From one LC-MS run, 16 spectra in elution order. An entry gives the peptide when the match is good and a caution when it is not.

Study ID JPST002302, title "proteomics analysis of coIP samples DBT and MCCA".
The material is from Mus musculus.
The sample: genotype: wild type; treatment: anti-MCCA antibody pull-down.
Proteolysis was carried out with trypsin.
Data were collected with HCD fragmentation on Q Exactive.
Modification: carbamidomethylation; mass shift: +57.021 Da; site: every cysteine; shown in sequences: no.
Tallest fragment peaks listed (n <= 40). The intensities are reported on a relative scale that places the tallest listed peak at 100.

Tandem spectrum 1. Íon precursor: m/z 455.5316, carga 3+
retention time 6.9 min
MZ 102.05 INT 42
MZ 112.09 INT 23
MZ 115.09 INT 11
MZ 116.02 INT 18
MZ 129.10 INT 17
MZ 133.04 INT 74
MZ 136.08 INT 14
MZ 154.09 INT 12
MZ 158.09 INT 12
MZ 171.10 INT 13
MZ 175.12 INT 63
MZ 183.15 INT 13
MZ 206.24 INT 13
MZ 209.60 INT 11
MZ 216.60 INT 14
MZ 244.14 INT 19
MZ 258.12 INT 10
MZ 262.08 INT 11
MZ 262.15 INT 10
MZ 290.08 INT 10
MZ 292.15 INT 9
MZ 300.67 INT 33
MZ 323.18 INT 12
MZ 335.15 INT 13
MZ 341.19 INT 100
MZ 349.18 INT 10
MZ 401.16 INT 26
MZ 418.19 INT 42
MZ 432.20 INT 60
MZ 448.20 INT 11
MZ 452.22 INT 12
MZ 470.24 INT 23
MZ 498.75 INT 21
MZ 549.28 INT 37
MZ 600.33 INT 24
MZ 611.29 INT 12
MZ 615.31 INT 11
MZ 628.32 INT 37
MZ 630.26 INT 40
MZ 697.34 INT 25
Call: CTRPICEP[Oxidation]CR (0.30); or CTRP[Oxidation]ICEPCR (0.05)
Localization is not certain.
Assigned peaks for the first candidate:
133.04  a1
175.12  y1
418.19  b3
102.05  immonium E
628.32  b5
401.16  b3-NH3
600.33  a5
112.09  immonium R-NH3
335.15  y2
611.29  b5-NH3
158.09  y1-NH3
262.08  b2
448.20  y3
209.60  b3(2+)
258.12  b4(2+)

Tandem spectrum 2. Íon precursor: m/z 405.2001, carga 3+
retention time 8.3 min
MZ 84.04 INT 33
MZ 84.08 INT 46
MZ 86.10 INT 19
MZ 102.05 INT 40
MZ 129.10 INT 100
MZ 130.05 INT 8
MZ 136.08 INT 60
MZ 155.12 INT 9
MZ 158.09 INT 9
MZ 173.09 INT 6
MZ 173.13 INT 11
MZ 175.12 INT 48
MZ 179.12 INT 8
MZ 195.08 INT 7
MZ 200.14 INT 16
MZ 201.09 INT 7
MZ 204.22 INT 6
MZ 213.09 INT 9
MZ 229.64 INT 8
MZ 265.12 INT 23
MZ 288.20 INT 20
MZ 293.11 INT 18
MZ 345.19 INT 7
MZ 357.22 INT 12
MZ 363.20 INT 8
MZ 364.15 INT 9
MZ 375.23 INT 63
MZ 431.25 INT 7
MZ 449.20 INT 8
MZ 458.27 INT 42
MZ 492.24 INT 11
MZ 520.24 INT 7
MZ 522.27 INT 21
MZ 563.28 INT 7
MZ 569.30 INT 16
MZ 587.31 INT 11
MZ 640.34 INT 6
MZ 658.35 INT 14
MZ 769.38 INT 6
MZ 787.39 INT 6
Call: AKYEAELAM[Dioxidation]R (0.85)
Intensity explained: 45%
Assigned peaks:
136.08  immonium Y
175.12  y1
84.08  immonium K-NH3
102.05  immonium E
84.04  immonium E-H2O
522.27  y4
86.10  immonium L/I
200.14  b2
492.24  b4
364.15  YEA internal
158.09  y1-NH3
363.20  b3
520.24  b9(2+)
563.28  b5
345.19  b3-H2O
787.39  b7-H2O

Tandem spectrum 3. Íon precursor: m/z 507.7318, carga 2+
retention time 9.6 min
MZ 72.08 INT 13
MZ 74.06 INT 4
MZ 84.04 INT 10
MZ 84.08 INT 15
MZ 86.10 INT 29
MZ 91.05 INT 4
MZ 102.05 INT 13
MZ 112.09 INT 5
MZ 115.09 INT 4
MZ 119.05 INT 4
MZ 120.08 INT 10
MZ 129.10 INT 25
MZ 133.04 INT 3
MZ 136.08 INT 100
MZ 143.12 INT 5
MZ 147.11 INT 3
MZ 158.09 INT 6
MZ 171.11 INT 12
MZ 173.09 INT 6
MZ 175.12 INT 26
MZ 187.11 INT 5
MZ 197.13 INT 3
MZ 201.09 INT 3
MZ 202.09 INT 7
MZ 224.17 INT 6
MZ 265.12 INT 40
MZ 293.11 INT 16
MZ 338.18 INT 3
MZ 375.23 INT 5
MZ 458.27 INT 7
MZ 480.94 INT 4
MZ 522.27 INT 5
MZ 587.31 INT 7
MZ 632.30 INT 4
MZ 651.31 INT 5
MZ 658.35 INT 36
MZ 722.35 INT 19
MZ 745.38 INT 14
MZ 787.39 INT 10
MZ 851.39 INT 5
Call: YEAELAM[Dioxidation]R (0.85)
Intensity explained: 57%
Assigned peaks:
136.08  immonium Y
265.12  a2
86.10  immonium L/I
175.12  y1
722.35  y6
293.11  b2
102.05  immonium E
84.04  immonium E-H2O
158.09  y1-NH3
173.09  EA-CO internal
112.09  immonium R-NH3
851.39  y7
522.27  y4
651.31  y5
201.09  EA internal

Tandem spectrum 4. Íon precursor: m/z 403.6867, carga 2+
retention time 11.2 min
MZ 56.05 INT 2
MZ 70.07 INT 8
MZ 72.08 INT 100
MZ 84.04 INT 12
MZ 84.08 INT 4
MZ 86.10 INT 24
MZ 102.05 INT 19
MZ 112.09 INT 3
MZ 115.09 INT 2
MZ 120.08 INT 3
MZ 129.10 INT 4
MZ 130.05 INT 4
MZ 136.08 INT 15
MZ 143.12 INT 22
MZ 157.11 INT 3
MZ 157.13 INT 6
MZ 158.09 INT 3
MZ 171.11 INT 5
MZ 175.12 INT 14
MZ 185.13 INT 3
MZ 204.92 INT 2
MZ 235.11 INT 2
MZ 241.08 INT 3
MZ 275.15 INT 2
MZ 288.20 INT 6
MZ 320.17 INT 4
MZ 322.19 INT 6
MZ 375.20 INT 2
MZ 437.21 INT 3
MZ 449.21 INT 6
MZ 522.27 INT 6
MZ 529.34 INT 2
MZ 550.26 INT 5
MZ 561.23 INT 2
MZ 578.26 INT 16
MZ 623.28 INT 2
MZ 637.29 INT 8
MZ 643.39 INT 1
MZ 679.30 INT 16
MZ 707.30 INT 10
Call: not identified

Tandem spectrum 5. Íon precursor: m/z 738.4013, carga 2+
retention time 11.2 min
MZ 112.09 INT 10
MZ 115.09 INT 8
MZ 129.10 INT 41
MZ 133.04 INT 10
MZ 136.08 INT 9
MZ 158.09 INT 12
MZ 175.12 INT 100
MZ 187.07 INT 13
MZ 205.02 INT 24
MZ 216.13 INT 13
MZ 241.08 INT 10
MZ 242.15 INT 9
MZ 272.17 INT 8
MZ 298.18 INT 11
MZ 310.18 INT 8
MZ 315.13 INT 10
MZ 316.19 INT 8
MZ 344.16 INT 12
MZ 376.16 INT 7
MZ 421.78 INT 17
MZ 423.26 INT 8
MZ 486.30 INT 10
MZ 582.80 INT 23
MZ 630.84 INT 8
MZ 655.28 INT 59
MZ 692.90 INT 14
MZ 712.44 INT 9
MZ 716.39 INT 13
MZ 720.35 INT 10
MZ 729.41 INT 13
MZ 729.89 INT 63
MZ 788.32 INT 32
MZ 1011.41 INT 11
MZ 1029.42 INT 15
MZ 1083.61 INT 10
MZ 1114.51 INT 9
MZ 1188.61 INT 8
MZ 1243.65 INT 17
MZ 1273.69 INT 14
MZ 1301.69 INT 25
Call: SKCEEIK[Acetyl]ATVIR (0.45)
Assigned peaks:
175.12  y1
729.89  parent-NH3(2+)
1301.69  b11
421.78  y7(2+)
1243.65  y10-NH3
1273.69  a11
216.13  b2
729.41  parent-H2O(2+)
158.09  y1-NH3
112.09  immonium R-NH3
486.30  y8(2+)
133.04  immonium C(cam)
1083.61  y9-NH3
712.44  y6-NH3
1188.61  b10
630.84  y10(2+)
376.16  b3

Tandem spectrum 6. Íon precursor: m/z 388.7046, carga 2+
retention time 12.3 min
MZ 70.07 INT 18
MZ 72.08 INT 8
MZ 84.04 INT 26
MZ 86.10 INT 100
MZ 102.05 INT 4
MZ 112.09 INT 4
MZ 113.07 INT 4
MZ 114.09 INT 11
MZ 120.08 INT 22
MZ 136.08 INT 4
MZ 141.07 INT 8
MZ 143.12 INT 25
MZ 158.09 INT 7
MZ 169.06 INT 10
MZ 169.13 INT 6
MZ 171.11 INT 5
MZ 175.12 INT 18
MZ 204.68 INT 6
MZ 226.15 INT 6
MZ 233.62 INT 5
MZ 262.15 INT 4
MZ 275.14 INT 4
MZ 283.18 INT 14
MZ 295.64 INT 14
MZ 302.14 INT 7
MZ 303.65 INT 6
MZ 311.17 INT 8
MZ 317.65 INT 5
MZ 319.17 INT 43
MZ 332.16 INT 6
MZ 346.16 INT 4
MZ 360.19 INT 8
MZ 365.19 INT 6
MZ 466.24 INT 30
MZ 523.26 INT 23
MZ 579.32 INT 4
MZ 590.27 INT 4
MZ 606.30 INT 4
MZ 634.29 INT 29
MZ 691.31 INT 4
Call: no confident match

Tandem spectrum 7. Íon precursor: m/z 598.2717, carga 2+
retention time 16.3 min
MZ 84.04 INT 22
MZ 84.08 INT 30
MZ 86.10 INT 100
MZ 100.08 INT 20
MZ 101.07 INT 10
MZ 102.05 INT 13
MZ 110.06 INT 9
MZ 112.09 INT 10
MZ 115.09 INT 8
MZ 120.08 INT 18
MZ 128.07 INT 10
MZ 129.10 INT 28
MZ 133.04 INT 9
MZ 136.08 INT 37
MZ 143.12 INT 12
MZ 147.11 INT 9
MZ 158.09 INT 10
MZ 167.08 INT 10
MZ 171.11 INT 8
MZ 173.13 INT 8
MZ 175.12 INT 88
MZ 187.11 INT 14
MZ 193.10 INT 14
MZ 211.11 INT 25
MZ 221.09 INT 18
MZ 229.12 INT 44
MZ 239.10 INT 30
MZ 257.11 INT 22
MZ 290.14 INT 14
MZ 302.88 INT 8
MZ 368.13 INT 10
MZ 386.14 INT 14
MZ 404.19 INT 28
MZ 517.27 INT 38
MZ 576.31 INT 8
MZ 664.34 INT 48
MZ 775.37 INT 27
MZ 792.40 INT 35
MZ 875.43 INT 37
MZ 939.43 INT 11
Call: [Delta:H(2)C(2)]-ETM[Oxidation]QFLNDR (0.80)
Assigned peaks:
86.10  immonium L/I
175.12  y1
664.34  y5
229.12  a2
517.27  y4
875.43  y7-CH4SO
792.40  y6
239.10  b2-H2O
404.19  y3
775.37  y6-NH3
84.04  immonium E-H2O
257.11  b2
120.08  immonium F
386.14  b3-H2O
290.14  y2
102.05  immonium E
939.43  y7
101.07  immonium Q
112.09  immonium R-NH3
128.07  a1
158.09  y1-NH3

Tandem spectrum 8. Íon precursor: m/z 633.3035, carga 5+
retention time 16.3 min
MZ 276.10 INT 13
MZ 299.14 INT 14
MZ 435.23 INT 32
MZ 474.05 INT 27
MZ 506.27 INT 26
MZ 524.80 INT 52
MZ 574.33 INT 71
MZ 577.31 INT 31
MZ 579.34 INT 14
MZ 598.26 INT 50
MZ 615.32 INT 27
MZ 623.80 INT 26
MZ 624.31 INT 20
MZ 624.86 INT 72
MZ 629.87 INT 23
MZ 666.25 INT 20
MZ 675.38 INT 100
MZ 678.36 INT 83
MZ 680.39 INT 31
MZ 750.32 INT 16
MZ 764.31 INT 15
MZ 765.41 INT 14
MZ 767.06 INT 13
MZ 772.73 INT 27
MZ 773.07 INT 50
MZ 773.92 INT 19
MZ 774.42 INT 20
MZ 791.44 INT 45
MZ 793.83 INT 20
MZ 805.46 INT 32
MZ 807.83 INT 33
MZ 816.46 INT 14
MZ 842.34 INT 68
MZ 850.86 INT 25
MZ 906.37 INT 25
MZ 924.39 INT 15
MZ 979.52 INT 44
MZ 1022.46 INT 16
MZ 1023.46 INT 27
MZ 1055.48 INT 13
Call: YYRDPCCCRPVSCQTVSRPVTFVPR isolated at M+2 (0.90)
Intensity explained: 17%
Assigned peaks:
598.26  b4
807.83  b12(2+)
629.87  y11(2+)
774.42  y13(2+)+i
666.25  b9(2+)
773.92  y13(2+)
764.31  b11(2+)
299.14  a2
765.41  y13-NH3(2+)
579.34  y10(2+)

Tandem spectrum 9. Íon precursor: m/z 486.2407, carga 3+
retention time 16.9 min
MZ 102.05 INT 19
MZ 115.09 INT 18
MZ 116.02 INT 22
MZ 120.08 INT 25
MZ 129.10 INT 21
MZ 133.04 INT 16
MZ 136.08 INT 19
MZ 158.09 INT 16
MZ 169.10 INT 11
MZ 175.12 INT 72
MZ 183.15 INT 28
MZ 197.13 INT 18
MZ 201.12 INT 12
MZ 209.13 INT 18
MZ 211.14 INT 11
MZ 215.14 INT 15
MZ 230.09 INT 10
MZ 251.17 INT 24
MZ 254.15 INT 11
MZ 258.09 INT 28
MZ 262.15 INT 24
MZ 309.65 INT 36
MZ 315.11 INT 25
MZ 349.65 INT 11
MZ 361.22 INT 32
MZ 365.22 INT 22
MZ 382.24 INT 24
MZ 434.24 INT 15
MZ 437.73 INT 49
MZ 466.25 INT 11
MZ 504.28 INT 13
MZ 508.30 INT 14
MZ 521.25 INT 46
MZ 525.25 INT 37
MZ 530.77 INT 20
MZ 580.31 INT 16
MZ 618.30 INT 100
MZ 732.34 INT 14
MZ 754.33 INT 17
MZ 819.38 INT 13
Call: PIGPCISNPCVSR (0.99)
Intensity explained: 57%
Assigned peaks:
618.30  y5
175.12  y1
521.25  y4
525.25  b5
309.65  y5(2+)
361.22  y3
183.15  a2
258.09  PC internal
315.11  GPC internal
262.15  y2
365.22  b4
158.09  y1-NH3
133.04  immonium C(cam)
732.34  y6
819.38  y7
201.12  IS internal
211.14  b2
230.09  PC-CO internal

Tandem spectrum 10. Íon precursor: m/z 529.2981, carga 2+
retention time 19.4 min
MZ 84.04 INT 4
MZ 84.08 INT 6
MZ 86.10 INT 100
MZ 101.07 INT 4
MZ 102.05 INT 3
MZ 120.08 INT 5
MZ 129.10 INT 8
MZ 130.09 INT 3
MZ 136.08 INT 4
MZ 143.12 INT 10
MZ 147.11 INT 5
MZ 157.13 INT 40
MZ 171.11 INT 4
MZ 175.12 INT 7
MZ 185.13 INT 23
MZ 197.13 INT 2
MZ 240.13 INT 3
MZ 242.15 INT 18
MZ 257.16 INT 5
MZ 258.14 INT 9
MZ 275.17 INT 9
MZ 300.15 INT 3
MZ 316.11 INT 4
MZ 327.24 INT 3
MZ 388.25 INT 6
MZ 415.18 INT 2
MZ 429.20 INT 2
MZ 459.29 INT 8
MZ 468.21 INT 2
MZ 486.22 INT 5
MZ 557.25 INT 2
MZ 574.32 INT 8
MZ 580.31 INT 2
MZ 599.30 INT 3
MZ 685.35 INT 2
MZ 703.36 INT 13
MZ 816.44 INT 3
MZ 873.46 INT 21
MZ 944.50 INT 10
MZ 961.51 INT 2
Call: LEQN[Deamidated]LALQK (0.50); or LEQ[Deamidated]NLALQK (0.40)
Localization is not certain.
Assigned peaks for the first candidate:
86.10  immonium L/I
157.13  LA-CO internal
185.13  LA internal
242.15  LQ internal
944.50  y8
258.14  y2-NH3
275.17  y2
459.29  y4
129.10  y1-H2O
388.25  y3
84.08  immonium K-NH3
257.16  y2-H2O
147.11  y1
486.22  b4
84.04  immonium E-H2O
101.07  immonium Q
300.15  N[Deamidated]LA internal
130.09  y1-NH3
599.30  b5
102.05  immonium E
468.21  b4-H2O

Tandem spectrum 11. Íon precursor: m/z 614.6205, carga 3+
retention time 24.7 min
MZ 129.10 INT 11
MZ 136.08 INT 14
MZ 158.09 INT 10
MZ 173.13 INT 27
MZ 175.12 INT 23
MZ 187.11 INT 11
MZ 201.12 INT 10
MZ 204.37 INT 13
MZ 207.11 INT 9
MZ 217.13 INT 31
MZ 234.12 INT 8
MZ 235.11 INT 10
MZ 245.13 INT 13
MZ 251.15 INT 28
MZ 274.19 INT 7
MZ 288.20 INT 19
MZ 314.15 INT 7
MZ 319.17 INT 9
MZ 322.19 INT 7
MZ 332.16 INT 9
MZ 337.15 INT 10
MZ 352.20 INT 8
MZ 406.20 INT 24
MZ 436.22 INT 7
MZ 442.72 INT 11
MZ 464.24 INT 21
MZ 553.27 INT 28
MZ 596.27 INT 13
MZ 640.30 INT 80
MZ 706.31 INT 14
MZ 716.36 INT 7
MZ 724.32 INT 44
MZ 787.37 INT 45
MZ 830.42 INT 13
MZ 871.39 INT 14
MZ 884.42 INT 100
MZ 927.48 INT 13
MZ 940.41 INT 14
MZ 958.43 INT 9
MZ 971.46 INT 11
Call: LHTQ[Deamidated]DQFSPFSFSSGR (0.90); or LHTQDQ[Deamidated]FSPFSFSSGR (0.05)
Localization is not certain.
Intensity explained: 74%
Assigned peaks for the first candidate:
884.42  y8
640.30  y6
787.37  y7
724.32  b6
217.13  PF-CO internal
251.15  b2
553.27  y5
406.20  y4
175.12  y1
871.39  b7
706.31  b6-H2O
940.41  b8-H2O
245.13  PF internal
596.27  b5
971.46  y9
442.72  y8(2+)
158.09  y1-NH3
235.11  FS internal
958.43  b8
319.17  y3
207.11  FS-CO internal
332.16  FSP internal
352.20  b3
314.15  FSP-H2O internal

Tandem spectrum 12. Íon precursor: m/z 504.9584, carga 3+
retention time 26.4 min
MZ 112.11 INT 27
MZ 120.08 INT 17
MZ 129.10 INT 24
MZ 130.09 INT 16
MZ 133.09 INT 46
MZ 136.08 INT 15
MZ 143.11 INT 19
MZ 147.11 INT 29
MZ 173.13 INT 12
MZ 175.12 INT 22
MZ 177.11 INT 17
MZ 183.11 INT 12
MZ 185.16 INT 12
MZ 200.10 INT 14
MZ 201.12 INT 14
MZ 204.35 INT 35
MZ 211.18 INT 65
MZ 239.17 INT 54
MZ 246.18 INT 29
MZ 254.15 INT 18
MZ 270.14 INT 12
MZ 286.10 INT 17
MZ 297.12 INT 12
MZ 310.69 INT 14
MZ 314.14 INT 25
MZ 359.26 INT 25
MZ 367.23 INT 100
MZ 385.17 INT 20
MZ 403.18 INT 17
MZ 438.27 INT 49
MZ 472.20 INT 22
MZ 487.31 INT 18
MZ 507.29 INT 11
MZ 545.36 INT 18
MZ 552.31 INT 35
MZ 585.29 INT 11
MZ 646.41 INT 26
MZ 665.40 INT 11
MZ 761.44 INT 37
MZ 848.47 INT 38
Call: [Delta:H(2)C(2)]-VLQANISDTSVIVK (0.90)
Intensity explained: 64%
Assigned peaks:
367.23  b3
211.18  a2
239.17  b2
438.27  b4
848.47  y8
761.44  y7
552.31  b5
147.11  y1
246.18  y2
646.41  y6
314.14  QAN internal
359.26  y3
129.10  y1-H2O
545.36  y5
403.18  DTSV internal
130.09  y1-NH3
201.12  IS internal
200.10  QA internal
173.13  IS-CO internal
183.11  IS-H2O internal
665.40  b6

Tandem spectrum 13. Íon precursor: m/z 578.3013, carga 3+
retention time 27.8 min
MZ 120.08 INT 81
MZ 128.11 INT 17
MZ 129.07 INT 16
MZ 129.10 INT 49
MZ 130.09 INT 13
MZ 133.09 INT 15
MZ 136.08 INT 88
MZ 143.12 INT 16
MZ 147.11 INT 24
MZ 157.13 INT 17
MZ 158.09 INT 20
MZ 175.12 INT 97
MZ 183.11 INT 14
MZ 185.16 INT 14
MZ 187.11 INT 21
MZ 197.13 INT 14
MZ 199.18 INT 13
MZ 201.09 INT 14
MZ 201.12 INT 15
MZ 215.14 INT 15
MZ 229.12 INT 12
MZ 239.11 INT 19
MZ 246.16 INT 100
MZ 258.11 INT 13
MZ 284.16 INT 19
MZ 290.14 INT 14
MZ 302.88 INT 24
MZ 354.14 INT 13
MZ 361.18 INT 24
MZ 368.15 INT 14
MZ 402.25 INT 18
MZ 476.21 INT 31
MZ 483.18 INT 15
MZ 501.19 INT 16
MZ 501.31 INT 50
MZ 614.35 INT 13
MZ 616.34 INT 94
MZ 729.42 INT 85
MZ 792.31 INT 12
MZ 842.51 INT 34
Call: QN[Deamidated]QEYQVLLDVRAR (0.35); or QNQ[Deamidated]EYQVLLDVRAR (0.30); or Q[Deamidated]NQEYQVLLDVRAR (0.10); or QNQEYQ[Deamidated]VLLDVRAR (0.05)
Localization is not certain.
Assigned peaks for the first candidate:
246.16  y2
175.12  y1
136.08  immonium Y
729.42  y6
842.51  y7
158.09  y1-NH3
501.19  b4
201.12  LD-CO internal
483.18  b4-H2O
354.14  b3-H2O
258.11  QE internal
792.31  b6
229.12  LD internal

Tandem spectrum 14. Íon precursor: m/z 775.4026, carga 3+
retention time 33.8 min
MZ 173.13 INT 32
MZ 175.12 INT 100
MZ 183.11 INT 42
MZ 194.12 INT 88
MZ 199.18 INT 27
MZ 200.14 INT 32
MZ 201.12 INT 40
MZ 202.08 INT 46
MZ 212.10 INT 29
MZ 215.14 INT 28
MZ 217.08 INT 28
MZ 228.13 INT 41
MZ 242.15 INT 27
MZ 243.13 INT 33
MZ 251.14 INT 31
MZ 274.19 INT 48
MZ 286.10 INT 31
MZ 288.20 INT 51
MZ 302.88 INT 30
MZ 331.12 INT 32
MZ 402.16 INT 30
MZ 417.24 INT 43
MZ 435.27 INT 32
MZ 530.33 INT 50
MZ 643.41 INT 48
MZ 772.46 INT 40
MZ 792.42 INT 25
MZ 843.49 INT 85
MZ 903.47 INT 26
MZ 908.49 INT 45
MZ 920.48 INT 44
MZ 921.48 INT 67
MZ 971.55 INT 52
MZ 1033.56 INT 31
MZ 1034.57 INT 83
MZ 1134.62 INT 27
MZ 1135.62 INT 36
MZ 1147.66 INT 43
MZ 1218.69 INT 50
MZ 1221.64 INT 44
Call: QEQIQAVPIANCQAAREQLR isolated at M+1 (0.60)
Assigned peaks:
175.12  y1
843.49  y7
971.55  y8
772.46  y6
1033.56  y18(2+)

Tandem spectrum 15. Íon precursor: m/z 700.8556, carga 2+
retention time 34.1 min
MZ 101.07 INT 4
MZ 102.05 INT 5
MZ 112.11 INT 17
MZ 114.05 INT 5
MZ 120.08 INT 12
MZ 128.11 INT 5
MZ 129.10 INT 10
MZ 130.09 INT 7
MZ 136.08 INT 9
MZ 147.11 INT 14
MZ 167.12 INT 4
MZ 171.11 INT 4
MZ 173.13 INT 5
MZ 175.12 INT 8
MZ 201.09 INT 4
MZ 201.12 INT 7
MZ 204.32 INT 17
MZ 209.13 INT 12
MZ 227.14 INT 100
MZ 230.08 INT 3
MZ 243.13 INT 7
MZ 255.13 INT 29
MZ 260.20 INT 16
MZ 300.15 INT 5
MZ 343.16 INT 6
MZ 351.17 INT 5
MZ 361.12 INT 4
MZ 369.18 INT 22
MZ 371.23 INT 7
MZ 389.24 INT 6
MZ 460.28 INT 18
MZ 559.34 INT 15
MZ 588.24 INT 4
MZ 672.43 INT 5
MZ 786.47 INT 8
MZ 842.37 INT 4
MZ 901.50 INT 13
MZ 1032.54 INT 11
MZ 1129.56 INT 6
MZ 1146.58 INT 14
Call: [Delta:H(2)C(2)]-VEMNENVLGELK (0.50); or [Delta:H(2)C(2)]-VENMENVLGELK (0.35)
These differ by one swap of neighbours.
Assigned peaks for the first candidate:
227.14  a2
255.13  b2
260.20  y2
559.34  y5
1146.58  y10
147.11  y1
901.50  y8
129.10  y1-H2O
371.23  y3-H2O
130.09  y1-NH3
243.13  EL internal
343.16  ENV internal
1129.56  y10-NH3
389.24  y3
300.15  LGE internal
102.05  immonium E
842.37  b7
171.11  LG internal

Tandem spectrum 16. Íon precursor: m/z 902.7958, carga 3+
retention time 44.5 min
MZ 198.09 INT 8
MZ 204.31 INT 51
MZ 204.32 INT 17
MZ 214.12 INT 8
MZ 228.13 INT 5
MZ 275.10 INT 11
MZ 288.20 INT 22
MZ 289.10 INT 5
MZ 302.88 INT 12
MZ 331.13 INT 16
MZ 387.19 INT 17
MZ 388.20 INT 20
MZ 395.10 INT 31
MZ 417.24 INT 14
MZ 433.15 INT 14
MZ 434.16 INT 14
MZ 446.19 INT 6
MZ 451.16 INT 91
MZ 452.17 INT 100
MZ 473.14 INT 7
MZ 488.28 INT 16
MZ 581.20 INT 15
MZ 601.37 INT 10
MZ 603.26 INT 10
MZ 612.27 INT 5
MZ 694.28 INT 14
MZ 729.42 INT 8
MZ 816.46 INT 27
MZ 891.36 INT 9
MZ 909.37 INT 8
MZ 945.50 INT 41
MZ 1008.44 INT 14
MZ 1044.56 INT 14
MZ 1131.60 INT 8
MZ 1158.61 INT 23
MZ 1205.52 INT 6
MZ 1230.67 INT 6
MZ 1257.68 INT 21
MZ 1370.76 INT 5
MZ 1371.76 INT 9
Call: [Acetyl]-YSCQLNQVQSLIVSVESQLAEIR (0.90)
Intensity explained: 28%
Assigned peaks:
945.50  y8
816.46  y7
288.20  y2
488.28  y4
581.20  b4
417.24  y3
1044.56  y9
694.28  b5
275.10  b2-H2O
601.37  y5
1131.60  y10
729.42  y6
1230.67  y11